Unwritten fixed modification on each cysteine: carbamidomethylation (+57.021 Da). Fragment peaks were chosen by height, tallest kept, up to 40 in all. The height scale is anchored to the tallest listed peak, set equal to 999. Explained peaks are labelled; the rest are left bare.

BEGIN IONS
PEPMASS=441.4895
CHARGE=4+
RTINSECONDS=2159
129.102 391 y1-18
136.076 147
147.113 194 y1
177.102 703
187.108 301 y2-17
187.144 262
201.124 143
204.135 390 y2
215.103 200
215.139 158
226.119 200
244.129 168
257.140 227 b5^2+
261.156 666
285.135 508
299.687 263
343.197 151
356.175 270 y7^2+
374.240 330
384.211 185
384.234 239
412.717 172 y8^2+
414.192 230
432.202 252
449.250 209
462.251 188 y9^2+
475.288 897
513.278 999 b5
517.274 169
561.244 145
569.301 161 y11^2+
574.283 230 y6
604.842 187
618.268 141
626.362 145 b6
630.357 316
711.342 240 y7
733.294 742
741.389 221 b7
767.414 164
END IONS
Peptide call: LRDAGLDVVLHASPDGK, probability 90%
Monoisotopic mass: 1761.9373 Da; Precursor error: -4.8 ppm; Share of listed intensity explained: 35%; Backbone bonds with an ion: 9 of 16; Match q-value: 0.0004; Source protein: Histidine--tRNA ligase (hisS, Q0K963); Location: 370-386; Protein's organism: Cupriavidus necator; Order not shown by the fragments: L1-G5, A12-D15

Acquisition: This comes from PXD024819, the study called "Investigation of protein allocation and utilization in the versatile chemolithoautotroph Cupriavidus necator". The origin of the sample is Cupriavidus necator H16. The study asks how the chemolithoautotroph Cupriavidus necator H16 allocates its proteome across growth conditions. Cells were grown in chemostats limited by fructose, formate, succinate or ammonium, with the dilution (growth) rate raised stepwise from 0.05 to 0.25 per hour. Steady-state proteomes were quantified label-free and used to constrain a resource balance analysis model. Sample conditions: strain: H16 (DSM 428); genome: GCA_000009285.2; material: whole cells; setting: chemostat steady state; medium: minimal medium, ammonium limitation (fructose carbon source); dilution rate: 0.20 per hour. The proteins had been digested by trypsin. Note that the data were acquired on Q Exactive HF with HCD fragmentation.